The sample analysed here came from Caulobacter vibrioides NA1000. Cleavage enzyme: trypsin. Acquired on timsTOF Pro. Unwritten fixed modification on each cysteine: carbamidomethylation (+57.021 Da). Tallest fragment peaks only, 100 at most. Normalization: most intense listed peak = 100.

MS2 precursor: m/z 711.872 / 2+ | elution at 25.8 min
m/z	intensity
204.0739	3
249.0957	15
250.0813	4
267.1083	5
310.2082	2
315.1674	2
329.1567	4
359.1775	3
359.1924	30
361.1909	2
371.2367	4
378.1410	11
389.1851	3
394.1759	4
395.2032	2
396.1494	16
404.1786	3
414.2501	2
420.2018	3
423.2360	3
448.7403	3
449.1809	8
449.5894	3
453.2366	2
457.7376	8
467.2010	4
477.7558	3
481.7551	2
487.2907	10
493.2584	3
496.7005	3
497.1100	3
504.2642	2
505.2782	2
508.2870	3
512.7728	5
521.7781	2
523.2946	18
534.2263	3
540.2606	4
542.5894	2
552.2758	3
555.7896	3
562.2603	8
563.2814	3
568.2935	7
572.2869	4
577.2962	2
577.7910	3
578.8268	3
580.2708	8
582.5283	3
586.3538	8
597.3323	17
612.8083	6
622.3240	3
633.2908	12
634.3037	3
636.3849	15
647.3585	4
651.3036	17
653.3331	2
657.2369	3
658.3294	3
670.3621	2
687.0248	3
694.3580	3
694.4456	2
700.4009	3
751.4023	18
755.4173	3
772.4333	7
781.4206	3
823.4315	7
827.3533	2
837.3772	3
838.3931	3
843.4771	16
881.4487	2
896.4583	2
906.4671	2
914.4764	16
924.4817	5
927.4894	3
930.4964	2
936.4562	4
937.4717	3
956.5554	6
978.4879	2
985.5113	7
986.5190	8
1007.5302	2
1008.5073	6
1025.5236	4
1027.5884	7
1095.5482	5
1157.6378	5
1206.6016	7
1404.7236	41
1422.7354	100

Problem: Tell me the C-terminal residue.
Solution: Lysine, written K.

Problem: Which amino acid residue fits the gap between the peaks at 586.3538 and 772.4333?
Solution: The gap is 186.0795, which matches tryptophan (W), residue mass 186.0793.

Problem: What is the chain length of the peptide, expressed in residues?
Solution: It contains 12 residues.

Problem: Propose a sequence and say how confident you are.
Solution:
* EHEALAWVKPDK: confident

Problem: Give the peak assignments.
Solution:
- b2-H2O, 249.0957
- b2, 267.1083
- y3, 359.1924
- b3-H2O, 378.1410
- b3, 396.1494
- WVK internal, 414.2501
- b4-H2O, 449.1809
- y4, 487.2907
- a5, 552.2758
- b5-H2O, 562.2603
- y10++, 578.8268
- b5, 580.2708
- y5, 586.3538
- b6-H2O, 633.2908
- y11++, 647.3585
- b6, 651.3036
- y6-NH3, 755.4173
- y6, 772.4333
- b7, 837.3772
- y7, 843.4771
- b8, 936.4562
- y8, 956.5554
- y9, 1027.5884
- precursor, 1422.7354